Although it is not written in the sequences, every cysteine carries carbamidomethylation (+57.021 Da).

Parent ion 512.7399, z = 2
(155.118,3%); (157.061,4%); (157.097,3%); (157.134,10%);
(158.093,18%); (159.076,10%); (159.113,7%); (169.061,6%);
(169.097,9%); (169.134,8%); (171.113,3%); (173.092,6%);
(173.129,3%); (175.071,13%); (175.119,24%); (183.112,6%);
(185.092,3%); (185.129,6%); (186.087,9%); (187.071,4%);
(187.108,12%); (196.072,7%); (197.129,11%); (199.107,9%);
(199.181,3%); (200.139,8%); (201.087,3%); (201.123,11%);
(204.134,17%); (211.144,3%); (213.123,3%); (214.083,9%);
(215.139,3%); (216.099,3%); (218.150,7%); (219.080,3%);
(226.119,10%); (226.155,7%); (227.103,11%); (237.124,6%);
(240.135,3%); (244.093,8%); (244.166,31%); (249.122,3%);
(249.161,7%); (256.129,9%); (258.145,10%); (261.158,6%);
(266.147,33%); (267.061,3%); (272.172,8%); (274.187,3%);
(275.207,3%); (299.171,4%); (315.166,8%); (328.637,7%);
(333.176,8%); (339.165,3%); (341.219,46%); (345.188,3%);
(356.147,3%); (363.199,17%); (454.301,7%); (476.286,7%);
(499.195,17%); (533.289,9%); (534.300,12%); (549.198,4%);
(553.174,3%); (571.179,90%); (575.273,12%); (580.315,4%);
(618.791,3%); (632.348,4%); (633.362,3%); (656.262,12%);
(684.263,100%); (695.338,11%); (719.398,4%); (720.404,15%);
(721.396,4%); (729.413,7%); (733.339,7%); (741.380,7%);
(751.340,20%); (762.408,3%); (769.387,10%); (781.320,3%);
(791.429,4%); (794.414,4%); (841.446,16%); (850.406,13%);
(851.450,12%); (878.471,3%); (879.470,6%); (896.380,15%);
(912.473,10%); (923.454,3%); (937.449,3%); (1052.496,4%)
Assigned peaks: y2 +PK (244.17), y3 +P (341.22), y4 +I (454.30), y6 +CD[Cation:Na] (751.34), y7 +V (850.41), y8 +S (937.45), b2 +SS (175.07), b5 +VCD[Cation:Na] (571.18), b6 +I (684.26), b7 +P (781.32), y2-H2O (226.16), y6-H2O (733.34), b2-H2O (157.06), b3-H2O (256.13), b5-H2O (553.17)
Assignment: SSVCDIPPK with a sodium ion in place of a proton (+21.982 Da) (unlocalised) (high, 90%)
From protein: Tubulin beta chain (A1YZ12)

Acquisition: Digestion: trypsin. The instrument in this experiment was Q Exactive.